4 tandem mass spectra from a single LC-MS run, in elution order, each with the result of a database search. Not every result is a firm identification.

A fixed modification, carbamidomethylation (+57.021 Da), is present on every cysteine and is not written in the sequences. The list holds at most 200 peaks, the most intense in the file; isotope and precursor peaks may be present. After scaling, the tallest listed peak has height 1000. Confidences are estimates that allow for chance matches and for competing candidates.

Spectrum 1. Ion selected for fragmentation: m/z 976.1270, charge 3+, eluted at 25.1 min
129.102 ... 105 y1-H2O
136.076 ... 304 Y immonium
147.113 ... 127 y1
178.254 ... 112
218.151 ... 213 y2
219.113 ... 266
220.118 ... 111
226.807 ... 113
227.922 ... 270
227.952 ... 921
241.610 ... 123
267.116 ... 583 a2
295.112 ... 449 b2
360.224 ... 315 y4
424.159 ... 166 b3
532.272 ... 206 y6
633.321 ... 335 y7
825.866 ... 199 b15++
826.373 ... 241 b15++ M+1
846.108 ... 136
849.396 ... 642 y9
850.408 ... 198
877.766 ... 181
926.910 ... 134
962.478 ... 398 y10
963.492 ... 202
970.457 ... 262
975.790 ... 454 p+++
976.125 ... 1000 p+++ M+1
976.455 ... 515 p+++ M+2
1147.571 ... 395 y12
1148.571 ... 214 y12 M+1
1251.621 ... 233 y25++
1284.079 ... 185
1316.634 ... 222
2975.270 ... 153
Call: YMEENDQLKKGAAGDQGQLSETGDAAAK isolated at M+1
Assignment confidence: 85%
PTMs: none | Molecular formula: C120H193N35O48S | Calculated monoisotopic mass: 2924.3458 Da | Bond coverage: 11 of 27 | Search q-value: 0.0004 | From protein: B-cell receptor-associated protein (Bcap31, A0AAX6SFM9) | Protein's organism: Heterocephalus glaber | Observed mass: 2925.359 Da (M+1 peak)

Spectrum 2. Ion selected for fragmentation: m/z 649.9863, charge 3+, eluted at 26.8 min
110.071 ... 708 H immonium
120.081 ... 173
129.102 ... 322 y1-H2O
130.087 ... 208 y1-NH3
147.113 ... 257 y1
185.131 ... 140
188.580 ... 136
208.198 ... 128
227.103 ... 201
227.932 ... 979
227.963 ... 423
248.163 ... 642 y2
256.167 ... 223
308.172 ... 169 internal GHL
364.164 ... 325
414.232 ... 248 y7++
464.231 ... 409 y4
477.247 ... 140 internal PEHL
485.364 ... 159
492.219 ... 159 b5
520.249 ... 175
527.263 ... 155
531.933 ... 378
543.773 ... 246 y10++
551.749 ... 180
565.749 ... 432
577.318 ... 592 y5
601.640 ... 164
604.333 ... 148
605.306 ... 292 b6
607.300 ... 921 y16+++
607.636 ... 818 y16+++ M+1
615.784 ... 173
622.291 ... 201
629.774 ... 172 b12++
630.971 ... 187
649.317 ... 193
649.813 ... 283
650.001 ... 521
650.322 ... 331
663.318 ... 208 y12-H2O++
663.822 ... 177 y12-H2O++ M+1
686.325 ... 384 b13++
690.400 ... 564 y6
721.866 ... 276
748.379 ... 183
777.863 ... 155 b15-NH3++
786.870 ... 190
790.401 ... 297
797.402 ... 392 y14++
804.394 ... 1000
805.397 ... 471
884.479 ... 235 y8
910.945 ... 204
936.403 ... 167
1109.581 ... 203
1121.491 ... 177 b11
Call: GAPEHLQESN[Deamidated]GHLISETK
Assignment confidence: 95%
PTMs: deamidation on N10 | Molecular formula: C82H130N24O31 | Calculated monoisotopic mass: 1946.9334 Da | Precursor error: +1.9 ppm | Bond coverage: 12 of 17 | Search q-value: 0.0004 | From protein: Starch-binding domain-containing protein 1 (Stbd1, A0AAX6PBR9) | Protein's organism: Heterocephalus glaber | Observed mass: 1946.937 Da

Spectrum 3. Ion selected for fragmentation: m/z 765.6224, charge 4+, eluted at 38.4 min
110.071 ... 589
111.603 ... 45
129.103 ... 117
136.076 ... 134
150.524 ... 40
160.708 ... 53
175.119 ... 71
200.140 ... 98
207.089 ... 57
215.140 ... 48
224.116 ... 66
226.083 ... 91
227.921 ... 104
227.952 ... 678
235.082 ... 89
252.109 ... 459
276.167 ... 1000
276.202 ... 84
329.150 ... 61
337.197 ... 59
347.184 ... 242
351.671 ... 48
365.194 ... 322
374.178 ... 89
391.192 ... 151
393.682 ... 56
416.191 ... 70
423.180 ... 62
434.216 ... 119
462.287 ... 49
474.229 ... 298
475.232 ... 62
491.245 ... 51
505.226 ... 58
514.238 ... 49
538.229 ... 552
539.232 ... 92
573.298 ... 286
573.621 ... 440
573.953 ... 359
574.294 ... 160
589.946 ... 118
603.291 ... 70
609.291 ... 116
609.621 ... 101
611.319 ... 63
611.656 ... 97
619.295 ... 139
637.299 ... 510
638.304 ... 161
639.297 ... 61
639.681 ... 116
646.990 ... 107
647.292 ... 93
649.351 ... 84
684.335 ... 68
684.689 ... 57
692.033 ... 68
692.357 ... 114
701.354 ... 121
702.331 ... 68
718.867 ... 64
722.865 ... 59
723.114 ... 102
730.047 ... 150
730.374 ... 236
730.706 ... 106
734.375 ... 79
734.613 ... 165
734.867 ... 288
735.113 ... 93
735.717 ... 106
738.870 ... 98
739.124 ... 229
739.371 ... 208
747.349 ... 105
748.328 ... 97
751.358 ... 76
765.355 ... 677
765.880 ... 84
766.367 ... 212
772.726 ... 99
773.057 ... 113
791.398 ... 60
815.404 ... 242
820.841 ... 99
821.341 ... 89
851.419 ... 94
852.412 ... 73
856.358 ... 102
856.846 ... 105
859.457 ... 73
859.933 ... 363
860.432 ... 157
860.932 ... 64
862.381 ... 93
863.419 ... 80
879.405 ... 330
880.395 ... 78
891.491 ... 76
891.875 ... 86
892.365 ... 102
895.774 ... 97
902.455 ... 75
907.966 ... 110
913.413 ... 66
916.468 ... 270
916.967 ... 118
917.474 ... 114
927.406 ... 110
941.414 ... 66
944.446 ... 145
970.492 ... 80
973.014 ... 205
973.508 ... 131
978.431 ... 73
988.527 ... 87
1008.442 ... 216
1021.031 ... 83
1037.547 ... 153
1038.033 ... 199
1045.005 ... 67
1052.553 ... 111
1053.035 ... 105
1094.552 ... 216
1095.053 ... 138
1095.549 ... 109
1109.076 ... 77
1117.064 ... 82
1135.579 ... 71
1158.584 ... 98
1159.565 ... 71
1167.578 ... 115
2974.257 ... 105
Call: unassigned
Observed mass: 3058.460 Da

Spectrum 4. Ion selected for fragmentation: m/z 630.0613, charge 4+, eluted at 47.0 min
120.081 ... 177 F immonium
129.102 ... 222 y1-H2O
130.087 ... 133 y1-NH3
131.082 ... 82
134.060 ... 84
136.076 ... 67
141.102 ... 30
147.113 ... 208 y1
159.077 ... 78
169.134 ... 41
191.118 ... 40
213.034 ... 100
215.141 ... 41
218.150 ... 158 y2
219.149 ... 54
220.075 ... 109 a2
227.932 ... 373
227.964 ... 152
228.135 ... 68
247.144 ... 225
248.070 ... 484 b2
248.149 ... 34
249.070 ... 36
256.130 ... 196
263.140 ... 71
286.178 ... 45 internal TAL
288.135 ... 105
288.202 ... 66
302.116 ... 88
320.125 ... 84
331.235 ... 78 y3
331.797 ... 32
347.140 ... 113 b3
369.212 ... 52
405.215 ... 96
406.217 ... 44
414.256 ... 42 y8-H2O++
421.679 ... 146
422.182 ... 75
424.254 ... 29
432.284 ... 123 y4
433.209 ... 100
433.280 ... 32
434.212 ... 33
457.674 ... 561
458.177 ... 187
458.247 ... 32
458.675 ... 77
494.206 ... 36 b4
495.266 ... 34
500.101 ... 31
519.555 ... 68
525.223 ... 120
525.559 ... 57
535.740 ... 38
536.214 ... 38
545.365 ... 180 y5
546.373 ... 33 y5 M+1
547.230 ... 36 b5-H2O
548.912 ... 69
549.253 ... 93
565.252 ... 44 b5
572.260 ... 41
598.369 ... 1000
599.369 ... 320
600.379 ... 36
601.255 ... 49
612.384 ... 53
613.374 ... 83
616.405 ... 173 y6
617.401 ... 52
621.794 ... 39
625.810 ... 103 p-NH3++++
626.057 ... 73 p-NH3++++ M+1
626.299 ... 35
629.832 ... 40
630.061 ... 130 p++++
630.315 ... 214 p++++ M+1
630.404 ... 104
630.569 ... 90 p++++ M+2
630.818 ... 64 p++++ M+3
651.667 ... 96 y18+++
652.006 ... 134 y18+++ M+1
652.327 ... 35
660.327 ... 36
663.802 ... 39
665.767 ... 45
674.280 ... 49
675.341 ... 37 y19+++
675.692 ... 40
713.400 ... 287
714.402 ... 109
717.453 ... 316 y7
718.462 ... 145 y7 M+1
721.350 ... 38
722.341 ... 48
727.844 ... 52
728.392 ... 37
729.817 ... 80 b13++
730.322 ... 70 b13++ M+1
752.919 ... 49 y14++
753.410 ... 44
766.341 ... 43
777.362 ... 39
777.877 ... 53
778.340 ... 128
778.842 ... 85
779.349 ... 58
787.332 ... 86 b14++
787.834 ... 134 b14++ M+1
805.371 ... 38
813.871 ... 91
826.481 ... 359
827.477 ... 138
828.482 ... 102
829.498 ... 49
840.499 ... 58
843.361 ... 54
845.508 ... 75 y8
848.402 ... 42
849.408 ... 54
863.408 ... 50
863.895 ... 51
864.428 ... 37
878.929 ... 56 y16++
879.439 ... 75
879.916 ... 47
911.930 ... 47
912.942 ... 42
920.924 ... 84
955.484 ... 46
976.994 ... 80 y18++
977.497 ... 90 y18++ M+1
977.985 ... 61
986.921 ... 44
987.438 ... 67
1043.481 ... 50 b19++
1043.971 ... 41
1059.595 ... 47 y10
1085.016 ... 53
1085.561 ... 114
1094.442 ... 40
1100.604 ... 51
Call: SCVFAPVDVTSEKDVQTALTLAK with a calcium ion in place of two protons (+37.947 Da); the site is not settled
Assignment confidence: 90%
From protein: 3-hydroxyacyl-CoA dehydrogenase type-2 (Hsd17b10, G5BAY5) | Protein's organism: Heterocephalus glaber | Observed mass: 2516.216 Da

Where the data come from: Species listed for the study: Mus musculus and Heterocephalus glaber. The sample: extract: in-gel tryptic digest. Proteins were digested with trypsin. Measured on Orbitrap Exploris 480 (HCD).